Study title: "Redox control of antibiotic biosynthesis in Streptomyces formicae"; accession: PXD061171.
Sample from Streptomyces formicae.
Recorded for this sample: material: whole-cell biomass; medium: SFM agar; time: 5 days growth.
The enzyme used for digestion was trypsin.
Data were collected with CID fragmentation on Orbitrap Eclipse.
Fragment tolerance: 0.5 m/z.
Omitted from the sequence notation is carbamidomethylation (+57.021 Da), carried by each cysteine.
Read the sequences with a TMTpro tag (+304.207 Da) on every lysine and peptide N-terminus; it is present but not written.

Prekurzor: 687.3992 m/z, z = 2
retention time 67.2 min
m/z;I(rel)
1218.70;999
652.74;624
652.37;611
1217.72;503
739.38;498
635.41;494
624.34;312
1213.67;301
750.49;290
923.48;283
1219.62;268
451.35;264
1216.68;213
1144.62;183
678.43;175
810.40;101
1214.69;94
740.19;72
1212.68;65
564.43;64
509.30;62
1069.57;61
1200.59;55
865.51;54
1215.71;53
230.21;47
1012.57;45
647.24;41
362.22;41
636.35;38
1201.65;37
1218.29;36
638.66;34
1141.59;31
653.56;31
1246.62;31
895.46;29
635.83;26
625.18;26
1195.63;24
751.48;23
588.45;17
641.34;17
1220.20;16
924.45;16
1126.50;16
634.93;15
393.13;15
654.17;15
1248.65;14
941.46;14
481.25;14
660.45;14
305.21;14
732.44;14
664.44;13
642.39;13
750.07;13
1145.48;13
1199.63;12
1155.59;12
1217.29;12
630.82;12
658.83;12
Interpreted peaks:
y1 451.35
y2 564.43
y3 635.41
y4 750.49
y5 865.51
y6 1012.57
b1 362.22
b2 509.30
b3 624.34
b4 739.38
b5 810.40
b6 923.48
a6 895.46
precursor-H2O 2+ 678.43
b3 iso1 625.18
b4 iso1 740.19
y4 iso1 751.48
b6 iso1 924.45
Possible sequences:
* GFDDALK | confident, 99%
Mods: only the fixed ones | Chemical formula: C50[13C]14H102N10[15N]4O18 | Monoisotopic mass: 1372.7848 Da | Precursor error: -0.7 ppm | Share of listed intensity explained: 38% | Cleavages seen: 6 of 6 | Measured neutral mass: 1372.784 Da